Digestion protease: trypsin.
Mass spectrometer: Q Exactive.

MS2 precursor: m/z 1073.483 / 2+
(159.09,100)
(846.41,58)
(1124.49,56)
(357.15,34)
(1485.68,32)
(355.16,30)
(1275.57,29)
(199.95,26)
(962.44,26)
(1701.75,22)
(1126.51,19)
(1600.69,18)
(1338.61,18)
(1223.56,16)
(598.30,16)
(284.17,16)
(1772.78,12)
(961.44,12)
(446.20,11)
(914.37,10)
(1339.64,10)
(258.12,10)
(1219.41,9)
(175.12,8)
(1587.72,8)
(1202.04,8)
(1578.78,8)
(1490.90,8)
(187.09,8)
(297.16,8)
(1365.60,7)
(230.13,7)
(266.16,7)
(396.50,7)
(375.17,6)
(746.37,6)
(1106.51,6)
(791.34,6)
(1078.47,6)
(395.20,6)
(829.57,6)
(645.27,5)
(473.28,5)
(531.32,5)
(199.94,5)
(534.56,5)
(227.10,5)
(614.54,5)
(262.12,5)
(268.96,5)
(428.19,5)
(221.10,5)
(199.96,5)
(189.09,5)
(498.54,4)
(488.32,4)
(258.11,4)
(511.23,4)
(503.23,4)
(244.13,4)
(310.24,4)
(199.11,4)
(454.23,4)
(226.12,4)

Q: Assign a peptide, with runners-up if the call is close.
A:
- STWATDFNVYDTFGEQHK (99%)

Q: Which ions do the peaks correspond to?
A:
284.17 → y2
598.30 → y5
846.41 → y7
961.44 → y8
1124.49 → y9
1223.56 → y10
189.09 → b2
375.17 → b3
446.20 → b4
266.16 → y2-H2O
395.20 → y3-NH3
357.15 → b3-H2O
428.19 → b4-H2O
791.34 → b7-H2O
230.13 → int. WA-CO
258.11 → int. EQ
258.12 → int. WA
262.12 → int. FN
159.09 → imm. W

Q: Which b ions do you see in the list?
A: b2, b3 and b4.

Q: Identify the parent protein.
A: Flagellar hook protein FlgE (flgE, Q56326, Treponema phagedenis), residues 199 to 216.

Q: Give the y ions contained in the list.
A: y2, y5, y7, y8, y9 and y10.